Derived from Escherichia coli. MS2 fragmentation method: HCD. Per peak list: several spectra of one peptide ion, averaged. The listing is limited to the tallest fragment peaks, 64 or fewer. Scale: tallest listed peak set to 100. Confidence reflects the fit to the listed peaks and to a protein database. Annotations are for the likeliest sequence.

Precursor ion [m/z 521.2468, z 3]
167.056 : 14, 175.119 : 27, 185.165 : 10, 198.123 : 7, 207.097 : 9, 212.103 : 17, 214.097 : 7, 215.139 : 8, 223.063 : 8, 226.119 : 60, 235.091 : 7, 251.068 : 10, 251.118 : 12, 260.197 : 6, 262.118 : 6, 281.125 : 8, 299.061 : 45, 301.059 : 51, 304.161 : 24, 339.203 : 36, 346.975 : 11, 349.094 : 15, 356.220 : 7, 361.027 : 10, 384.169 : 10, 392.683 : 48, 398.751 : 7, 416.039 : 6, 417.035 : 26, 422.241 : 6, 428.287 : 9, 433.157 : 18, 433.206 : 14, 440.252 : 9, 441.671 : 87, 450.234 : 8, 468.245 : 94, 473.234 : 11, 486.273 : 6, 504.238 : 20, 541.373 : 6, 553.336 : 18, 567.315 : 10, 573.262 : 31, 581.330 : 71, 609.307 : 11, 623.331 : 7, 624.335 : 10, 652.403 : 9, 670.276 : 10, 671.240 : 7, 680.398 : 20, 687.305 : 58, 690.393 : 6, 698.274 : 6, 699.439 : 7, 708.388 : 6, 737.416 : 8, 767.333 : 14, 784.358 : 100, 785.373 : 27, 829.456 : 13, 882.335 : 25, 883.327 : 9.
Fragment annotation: 175.119 y1 +R | 304.161 y2 +E | 433.206 y3 +E | 504.238 y4 +A | 671.240 y5 +S(+79.97) | 882.335 y7 +PN | 441.671 y7++ | 226.119 b2 +PQ | 339.203 b3 +L | 468.245 b4 +E | 581.330 b5 +I | 680.398 b6 +V | 573.262 y5-H3PO4 | 687.305 y6-H3PO4 | 784.358 y7-H3PO4 | 392.683 y7-H3PO4++ | 433.157 y7-NH3++ | 450.234 b4-H2O | 198.123 a2 | 440.252 a4 | 553.336 a5 | 652.403 a6 | 212.103 int. PN | 356.220 int. LEI | 785.373 y7-H3PO4 13C | 883.327 y7 13C
Candidate: PQLEIVPNS(+79.97)AEER
Reliability: almost certain
Alternative assignments: nothing close
Modified residues: phosphorylation on S9; Monoisotopic mass: 1560.7185 Da; Explained intensity: 66%; Cleavages seen: 10 of 12